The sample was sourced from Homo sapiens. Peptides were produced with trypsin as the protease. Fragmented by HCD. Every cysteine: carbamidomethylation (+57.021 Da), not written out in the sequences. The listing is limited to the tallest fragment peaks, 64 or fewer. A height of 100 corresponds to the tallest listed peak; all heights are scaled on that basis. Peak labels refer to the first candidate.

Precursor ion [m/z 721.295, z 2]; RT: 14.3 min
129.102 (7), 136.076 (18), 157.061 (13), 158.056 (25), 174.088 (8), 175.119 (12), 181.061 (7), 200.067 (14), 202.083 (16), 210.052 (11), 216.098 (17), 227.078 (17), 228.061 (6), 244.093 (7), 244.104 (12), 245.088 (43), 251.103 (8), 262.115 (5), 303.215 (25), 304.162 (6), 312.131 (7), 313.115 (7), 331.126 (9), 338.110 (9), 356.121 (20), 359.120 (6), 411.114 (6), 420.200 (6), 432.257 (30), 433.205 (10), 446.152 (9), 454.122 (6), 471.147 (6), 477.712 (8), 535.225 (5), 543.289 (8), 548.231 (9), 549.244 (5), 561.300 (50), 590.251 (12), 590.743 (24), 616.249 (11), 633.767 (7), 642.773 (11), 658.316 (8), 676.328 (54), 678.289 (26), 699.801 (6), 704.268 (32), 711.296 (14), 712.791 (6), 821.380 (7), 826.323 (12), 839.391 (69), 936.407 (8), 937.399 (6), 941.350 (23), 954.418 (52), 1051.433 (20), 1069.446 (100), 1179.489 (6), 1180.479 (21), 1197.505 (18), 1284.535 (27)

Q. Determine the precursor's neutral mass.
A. It comes to 1440.575 Da, via (m/z − 1.00728) × 2.

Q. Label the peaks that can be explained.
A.
303.215 → y2+ +RK
432.257 → y3+ +E
561.300 → y4+ +E
676.328 → y5+ +D
839.391 → y6+ +Y
420.200 → y6++
954.418 → y7+ +D
477.712 → y7++
1069.446 → y8+ +D
535.225 → y8++
1197.505 → y9+ +Q
1284.535 → y10+ +S
642.773 → y10++
158.056 → b1+ +[+43.0058]-N
245.088 → b2+ +S
129.102 → y1-H2O+
543.289 → y4-H2O+
658.316 → y5-H2O+
821.380 → y6-H2O+
936.407 → y7-H2O+
937.399 → y7-NH3+
1051.433 → y8-H2O+
1179.489 → y9-H2O+
1180.479 → y9-NH3+
590.251 → y9-H2O++
590.743 → y9-NH3++
633.767 → y10-H2O++
227.078 → b2-H2O+
228.061 → b2-NH3+
356.121 → b3-NH3+
471.147 → b4-NH3+
216.098 → SQ internal
244.093 → QD internal
313.115 → SQD-H2O internal
331.126 → SQD internal
359.120 → QDD internal
446.152 → SQDD internal
136.076 → Imm-Y

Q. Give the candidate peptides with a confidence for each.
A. [+43.0058]-NSQDDYDEERK
Est. probability: 99%

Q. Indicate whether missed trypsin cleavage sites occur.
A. The peptide has 1, after R10.

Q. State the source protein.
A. Signal recognition particle subunit SRP72 (SRP72, O76094), residues 138 to 148.

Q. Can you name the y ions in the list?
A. y2, y3, y4, y5, y6, y7, y8, y9 and y10.